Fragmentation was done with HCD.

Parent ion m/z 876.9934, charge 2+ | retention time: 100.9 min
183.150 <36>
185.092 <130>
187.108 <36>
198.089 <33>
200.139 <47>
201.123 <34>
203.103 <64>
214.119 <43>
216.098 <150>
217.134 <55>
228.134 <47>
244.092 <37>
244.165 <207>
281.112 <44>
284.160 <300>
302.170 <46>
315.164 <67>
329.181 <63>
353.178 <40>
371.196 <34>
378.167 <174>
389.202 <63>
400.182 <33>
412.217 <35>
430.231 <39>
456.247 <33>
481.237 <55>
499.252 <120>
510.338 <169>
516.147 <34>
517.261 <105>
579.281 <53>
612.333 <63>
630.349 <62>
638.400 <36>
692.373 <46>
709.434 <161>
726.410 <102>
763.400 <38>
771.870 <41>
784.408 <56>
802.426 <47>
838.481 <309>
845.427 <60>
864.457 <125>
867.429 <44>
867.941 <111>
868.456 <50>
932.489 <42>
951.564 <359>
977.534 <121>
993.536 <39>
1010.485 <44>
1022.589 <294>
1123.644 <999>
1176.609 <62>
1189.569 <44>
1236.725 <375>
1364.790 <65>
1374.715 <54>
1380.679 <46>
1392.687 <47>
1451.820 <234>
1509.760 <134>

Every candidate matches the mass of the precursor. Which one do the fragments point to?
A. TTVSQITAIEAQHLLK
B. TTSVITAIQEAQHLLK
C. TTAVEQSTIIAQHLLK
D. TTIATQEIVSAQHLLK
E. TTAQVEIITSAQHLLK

Which one? A, TTVSQITAIEAQHLLK.

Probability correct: 0.99
Interpreted peaks:
y_4: 510.34
y_5: 638.40
y_6: 709.43
y_7: 838.48
y_8: 951.56
y_9: 1022.59
y_10: 1123.64
y_11: 1236.73
y_12: 1364.79
y_13: 1451.82
y_13++: 726.41
b_2: 203.10
b_3: 302.17
b_4: 389.20
b_5: 517.26
b_6: 630.35
b_8: 802.43
b_2-H2O: 185.09
b_3-H2O: 284.16
b_4-H2O: 371.20
b_5-H2O: 499.25
b_6-H2O: 612.33
b_8-H2O: 784.41
int VS: 187.11
int SQ-H2O: 198.09
int TV: 201.12
int SQ: 216.10
int VSQ: 315.16
int SQI: 329.18
int SQIT: 430.23